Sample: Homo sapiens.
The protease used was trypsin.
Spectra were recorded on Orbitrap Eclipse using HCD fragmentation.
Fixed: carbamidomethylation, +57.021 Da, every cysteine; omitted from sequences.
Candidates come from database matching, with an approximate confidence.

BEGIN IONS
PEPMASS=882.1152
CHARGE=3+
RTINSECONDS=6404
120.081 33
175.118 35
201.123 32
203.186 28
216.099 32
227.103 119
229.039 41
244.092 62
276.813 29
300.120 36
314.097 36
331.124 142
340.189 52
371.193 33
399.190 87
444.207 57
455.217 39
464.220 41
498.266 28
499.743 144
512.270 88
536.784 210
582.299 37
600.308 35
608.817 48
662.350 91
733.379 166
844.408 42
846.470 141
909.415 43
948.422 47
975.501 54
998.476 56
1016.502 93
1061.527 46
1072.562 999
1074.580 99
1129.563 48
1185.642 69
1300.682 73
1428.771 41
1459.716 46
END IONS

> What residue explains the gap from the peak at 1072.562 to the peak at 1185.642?
The gap comes to 113.080. The residue that fits is leucine or isoleucine (L/I), residue mass 113.084.

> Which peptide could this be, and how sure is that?
SPDVISSASTALSQDIPEIASEALSR - 99%

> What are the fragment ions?
175.118: y(1) +R; 662.350: y(6); 733.379: y(7) +A; 846.470: y(8) +I; 975.501: y(9) +E; 1072.562: y(10) +P; 536.784: y(10)^2+; 1185.642: y(11) +I; 1300.682: y(12) +D; 300.120: b(3) +SPD; 399.190: b(4) +V; 512.270: b(5) +I; 844.408: b(9); 1016.502: b(11) +TA; 1129.563: b(12) +L; 1459.716: b(15) +SQD; 998.476: b(11)-H2O; 371.193: a(4); 201.123: int(IS); 216.099: int(SQ); 227.103: int(PE); 244.092: int(QD); 331.124: int(SQD); 340.189: int(IPE); 444.207: int(LSQD); 455.217: int(DIPE)

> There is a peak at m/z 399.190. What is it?
m/z 399.190 corresponds to b(4), i.e. the first 4 residues (SPDV), charge 1+.

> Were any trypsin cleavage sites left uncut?
None were missed.

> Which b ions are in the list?
b3, b4, b5, b9, b11, b12 and b15.